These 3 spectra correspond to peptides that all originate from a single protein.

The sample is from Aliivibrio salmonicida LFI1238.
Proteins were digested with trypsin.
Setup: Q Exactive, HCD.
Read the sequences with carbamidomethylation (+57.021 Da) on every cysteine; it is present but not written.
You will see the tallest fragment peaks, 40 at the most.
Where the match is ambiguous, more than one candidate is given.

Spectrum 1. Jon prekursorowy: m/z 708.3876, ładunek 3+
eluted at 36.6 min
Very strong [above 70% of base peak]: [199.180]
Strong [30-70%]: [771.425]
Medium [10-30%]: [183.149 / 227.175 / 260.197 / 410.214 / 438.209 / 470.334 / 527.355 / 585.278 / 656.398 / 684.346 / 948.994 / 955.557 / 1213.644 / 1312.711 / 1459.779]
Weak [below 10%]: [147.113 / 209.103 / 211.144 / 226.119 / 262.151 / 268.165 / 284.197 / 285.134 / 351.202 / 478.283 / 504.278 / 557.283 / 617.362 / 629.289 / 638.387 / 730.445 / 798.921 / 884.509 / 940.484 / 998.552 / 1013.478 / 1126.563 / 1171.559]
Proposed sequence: IIGATAHFVTNNLDEGPIIK (0.99)
Fragment annotation: 147.113 y1 | 183.149 int PI-28 | 199.180 a2 | 209.103 int AH | 211.144 int PI | 227.175 b2 | 260.197 y2 | 268.165 int GPI | 284.197 b3 | 285.134 int HF | 470.334 y4 | 527.355 y5 | 638.387 y6-18 | 656.398 y6 | 771.425 y7 | 798.921 y14^2 | 884.509 y8 | 940.484 y18-17^2 | 948.994 y18^2 | 998.552 y9 | 1213.644 y11 | 1312.711 y12 | 1459.779 y13
Further peaks fit a co-eluting peptide: DRIEDKDLADPQLLLESR (3+, m/z 709.38): 262.151 y2 | 504.278 y4 | 617.362 y5 | 629.289 b5 | 730.445 y6 | 955.557 y8 | 1171.559 b10

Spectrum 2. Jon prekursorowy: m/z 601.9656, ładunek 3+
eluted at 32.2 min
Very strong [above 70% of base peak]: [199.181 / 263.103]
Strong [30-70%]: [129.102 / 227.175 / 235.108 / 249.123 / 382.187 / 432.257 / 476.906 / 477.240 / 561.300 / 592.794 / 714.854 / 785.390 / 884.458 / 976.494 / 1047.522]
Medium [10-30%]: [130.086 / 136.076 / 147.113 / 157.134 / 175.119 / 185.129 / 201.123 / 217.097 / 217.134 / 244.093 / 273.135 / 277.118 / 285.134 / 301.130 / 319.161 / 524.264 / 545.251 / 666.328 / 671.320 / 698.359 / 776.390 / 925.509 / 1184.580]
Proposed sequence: FDIPFHYVSHEGLSR (0.99)
Fragment annotation: 136.076 Imm-Y | 175.119 y1 | 201.123 int LS | 235.108 a2 | 263.103 b2 | 273.135 int HY-28 | 285.134 int FH | 301.130 int HY | 382.187 int PFH | 432.257 y4 | 476.906 y12^3 | 477.240 y12^3 13C | 524.264 y9^2 | 545.251 int PFHY | 561.300 y5 | 592.794 y10^2 | 666.328 y11^2 | 698.359 y6 | 714.854 y12^2 | 785.390 y7 | 884.458 y8 | 1047.522 y9 | 1184.580 y10

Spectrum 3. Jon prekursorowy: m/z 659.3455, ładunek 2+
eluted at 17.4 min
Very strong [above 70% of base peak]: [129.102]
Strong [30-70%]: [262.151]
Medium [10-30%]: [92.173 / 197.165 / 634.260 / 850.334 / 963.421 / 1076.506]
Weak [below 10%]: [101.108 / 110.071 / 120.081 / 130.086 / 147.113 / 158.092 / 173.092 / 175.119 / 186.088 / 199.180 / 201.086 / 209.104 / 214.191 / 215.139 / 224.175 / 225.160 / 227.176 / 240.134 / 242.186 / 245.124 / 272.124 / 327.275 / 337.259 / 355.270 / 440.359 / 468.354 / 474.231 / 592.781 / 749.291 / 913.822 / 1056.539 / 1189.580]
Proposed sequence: KILLTDCPDSR (0.99)
Fragment annotation: 101.108 a1 | 158.092 y1-17 | 175.119 y1 | 199.180 int IL-28 | 214.191 a2 | 215.139 int LT | 224.175 b2-18 | 225.160 b2-17 | 227.176 int IL | 242.186 b2 | 245.124 y2-17 | 262.151 y2 | 327.275 a3 | 337.259 b3-18 | 355.270 b3 | 440.359 a4 | 468.354 b4 | 474.231 y4 | 634.260 y5 | 749.291 y6 | 850.334 y7 | 963.421 y8 | 1056.539 b9 | 1076.506 y9 | 1189.580 y10

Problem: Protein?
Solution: Formyltetrahydrofolate deformylase (purU, B6EI15).

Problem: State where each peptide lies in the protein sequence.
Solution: KILLTDCPDSR (4-14), FDIPFHYVSHEGLSR (128-142), IIGATAHFVTNNLDEGPIIK (209-228).

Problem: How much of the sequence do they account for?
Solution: 46 of its 277 residues (17%).